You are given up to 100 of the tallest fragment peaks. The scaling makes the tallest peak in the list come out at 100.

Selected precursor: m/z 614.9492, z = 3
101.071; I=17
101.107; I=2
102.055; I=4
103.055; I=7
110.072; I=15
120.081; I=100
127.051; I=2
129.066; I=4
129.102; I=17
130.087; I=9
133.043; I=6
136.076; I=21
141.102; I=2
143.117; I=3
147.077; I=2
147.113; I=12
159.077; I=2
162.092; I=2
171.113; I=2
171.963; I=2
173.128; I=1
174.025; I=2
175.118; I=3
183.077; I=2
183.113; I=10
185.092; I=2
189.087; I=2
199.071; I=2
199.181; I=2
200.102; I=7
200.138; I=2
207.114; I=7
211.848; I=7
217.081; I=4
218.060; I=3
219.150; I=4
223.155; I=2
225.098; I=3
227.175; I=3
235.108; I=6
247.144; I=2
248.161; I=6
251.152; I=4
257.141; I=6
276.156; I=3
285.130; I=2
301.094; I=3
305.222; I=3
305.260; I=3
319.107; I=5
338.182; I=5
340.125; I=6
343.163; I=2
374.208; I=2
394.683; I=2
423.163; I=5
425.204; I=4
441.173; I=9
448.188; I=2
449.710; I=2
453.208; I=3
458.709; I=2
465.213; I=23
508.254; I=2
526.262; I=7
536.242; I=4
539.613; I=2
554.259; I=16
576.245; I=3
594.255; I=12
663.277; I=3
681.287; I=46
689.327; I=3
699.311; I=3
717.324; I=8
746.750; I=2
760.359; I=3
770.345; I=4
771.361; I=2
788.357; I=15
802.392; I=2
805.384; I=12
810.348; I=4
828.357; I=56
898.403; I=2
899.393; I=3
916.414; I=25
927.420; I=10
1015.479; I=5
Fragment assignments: 175.118 is y1 | 338.182 is y2 | 453.208 is y3 | 1015.479 is y8 | 217.081 is b2 | 828.357 is b8 | 899.393 is b9 | 199.071 is b2-H2O | 810.348 is b8-H2O | 189.087 is a2 | 101.071 is Imm-Q | 120.081 is Imm-F | 133.043 is Imm-C(cam) | 136.076 is Imm-Y
Peptide call: TDTIGQPDAFALC[Carbamidomethyl]DYR 90%
Precursor error: +0.2 ppm | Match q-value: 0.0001 | Source protein: histidine kinase (BJN34_29045, A0A1U9UZU4) | Protein positions: 2-17

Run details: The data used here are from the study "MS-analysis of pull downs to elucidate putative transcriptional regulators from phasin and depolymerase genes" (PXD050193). Organism(s): Cupriavidus necator H16. Promoter pull-down assays with crude protein extracts of a Ralstonia eutropha (Cupriavidus necator) H16-derived PHA copolymer-producing strain were used to find putative transcriptional regulators of the phasin gene phaP1 and the depolymerase genes phaZ3 and phaZ5. Extracts came from the growth phase (24 h, basal PHA) and the PHA-accumulation phase (72 h) on canola oil. Conditions of this sample: strain: Re2058/pCB113 (derived from H16); material: promoter pull-down eluate from crude protein extract; medium: mineral salts medium with canola oil and urea; treatment: promoter DNA pull-down. The enzyme used for digestion was trypsin. Mass spectrometer used: Q Exactive HF. Peaks come from MaxQuant's processed lists, in which most multiply charged fragments are given as 1+.